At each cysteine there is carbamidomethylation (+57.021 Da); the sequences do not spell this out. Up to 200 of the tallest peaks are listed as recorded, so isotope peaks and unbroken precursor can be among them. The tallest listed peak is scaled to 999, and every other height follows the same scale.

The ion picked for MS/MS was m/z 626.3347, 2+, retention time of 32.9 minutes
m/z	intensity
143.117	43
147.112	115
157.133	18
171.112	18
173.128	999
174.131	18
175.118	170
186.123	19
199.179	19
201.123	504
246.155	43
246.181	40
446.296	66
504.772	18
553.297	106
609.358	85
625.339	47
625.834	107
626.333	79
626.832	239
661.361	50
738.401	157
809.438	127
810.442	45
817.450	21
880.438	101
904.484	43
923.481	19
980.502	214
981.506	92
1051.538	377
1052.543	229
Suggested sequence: SLAGNAEYTVVK
Confidence: 99%
Also possible: none
Mods: none | Elemental formula: C55H90N14O19 | Neutral mass: 1250.655 Da
Fragment matches:
147.112  y1
173.128  a2
174.131  a2 iso1
201.123  b2
246.181  y2
446.296  y4
609.358  y5
626.333  parent^2
738.401  y6
809.438  y7
810.442  y7 iso1
923.481  y8
980.502  y9
981.506  y9 iso1
1051.538  y10
1052.543  y10 iso1

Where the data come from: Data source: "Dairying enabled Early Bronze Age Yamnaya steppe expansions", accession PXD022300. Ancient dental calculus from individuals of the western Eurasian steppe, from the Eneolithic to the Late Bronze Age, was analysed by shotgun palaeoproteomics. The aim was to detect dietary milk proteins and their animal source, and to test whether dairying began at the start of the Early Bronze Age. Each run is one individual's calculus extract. For digestion, trypsin was used. Instrument of acquisition: Q Exactive HF.